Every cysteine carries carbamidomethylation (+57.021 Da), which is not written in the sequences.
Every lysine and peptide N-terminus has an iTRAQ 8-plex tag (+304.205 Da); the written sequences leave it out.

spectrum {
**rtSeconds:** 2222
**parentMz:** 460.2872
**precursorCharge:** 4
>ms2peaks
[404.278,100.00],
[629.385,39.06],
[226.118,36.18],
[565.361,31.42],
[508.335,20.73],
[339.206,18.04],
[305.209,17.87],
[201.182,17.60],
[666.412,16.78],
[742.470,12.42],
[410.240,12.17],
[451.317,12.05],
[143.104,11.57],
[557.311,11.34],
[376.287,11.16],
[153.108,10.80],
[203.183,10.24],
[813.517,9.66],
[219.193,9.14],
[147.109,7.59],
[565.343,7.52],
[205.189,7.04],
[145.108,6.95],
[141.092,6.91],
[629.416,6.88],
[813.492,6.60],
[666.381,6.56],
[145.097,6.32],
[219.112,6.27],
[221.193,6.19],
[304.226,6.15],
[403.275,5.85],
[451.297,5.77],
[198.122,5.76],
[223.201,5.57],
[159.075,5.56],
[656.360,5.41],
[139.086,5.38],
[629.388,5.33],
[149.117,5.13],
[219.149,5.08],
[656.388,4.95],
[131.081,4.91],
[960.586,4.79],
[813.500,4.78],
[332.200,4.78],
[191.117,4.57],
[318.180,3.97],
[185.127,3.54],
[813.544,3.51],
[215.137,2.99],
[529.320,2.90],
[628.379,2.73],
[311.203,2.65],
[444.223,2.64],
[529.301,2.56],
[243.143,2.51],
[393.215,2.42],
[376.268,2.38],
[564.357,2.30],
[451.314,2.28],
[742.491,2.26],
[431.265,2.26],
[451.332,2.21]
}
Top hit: VPQIAFVITGGK (confidence 99%)
Chemical formula: C72[13C]14H144N20[15N]2O21; Calculated mass: 1837.1287 Da; Explained intensity: 42%; Bond coverage: 9 of 11; Source protein: Collagen type VI alpha 3 chain (COL6A3, A0ABI7X184); Protein positions: 1537-1548
Fragment assignments:
* 451.317 = y1
* 508.335 = y2
* 565.361 = y3
* 666.412 = y4
* 404.278 = b1
* 629.388 = b3
* 742.470 = b4
* 813.517 = b5
* 960.586 = b6
* 431.265 = y6-NH3(2+)
* 376.287 = a1
* 318.180 = int AFV
* 410.240 = int PQIA
* 305.209 = cleaved tag

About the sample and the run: The sample derives from Felis catus. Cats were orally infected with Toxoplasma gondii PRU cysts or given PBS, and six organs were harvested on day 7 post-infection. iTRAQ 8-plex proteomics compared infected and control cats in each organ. Experimental condition: time: 7 days post-infection. The proteins underwent trypsin digestion. Instrument = TripleTOF 5600.